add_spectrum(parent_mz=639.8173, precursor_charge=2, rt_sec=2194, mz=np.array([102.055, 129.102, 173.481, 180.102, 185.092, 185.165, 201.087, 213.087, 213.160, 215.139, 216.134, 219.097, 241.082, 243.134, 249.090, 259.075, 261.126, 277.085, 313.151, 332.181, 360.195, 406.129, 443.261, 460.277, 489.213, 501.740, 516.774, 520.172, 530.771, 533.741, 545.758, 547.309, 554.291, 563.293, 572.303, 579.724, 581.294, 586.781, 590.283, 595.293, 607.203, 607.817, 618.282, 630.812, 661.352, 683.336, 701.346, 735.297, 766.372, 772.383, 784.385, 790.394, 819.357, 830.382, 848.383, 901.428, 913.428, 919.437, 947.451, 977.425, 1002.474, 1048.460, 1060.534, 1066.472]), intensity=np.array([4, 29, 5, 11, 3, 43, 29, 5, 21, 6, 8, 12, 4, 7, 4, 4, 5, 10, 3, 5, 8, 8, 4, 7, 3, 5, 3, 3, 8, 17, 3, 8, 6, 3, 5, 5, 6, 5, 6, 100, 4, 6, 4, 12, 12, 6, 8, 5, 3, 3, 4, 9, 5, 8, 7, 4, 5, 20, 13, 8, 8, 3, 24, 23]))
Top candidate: VLM[Oxidation]EENSKLEA
Probability: 99%
Modifications: oxidation on M3
Chemical formula: C53H91N13O21S
Monoisotopic mass: 1277.6173 Da
Mass error: +2.1 ppm
Share of listed intensity explained: 76%
Cleavages seen: 10 of 10
Protein: Huntingtin-associated protein 1 (HAP1, P54257)
Residues: 220-230
Taxon: Homo sapiens
Observed mass: 1277.620 Da
Fragment matches: imm. E 102.055; a2 185.165; y2-H2O 201.087; b2 213.160; int. LE-CO 215.139; int. SK 216.134; y2 219.097; int. LE 243.134; int. M[Oxidation]E-CO 249.090; int. M[Oxidation]E-H2O 259.075; int. LM[Oxidation] 261.126; int. M[Oxidation]E 277.085; y3 332.181; b3 360.195; int. M[Oxidation]EE 406.129; int. NSKL 443.261; y4 460.277; y9-CH4SO++ 501.740; int. M[Oxidation]EEN 520.172; b9++ 530.771; y9++ 533.741; y5 547.309; b10-NH3++ 586.781; y10++ 590.283; b10++ 595.293; parent-CH4SO++ 607.817; b5 618.282; parent-H2O++ 630.812; y6 661.352; y7-H2O 772.383; y7 790.394; b7 819.357; y8-H2O 901.428; y8 919.437; b8 947.451; y9-CH4SO 1002.474; y9-H2O 1048.460; b9 1060.534; y9 1066.472

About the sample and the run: This sample is of Homo sapiens origin. Sample conditions: run type: fraction series; strain: SK-N-MC expressing HLA-A*02:01; material: cells; health: Ewing sarcoma; treatment: interferon gamma; dose: 100 IU/mL; time: 24 h; extract: HLA class I peptides (bb7.2 immunoprecipitation); fraction: 5. No protease digestion was performed before the peptides were measured. Run on Orbitrap Fusion, fragmented with HCD.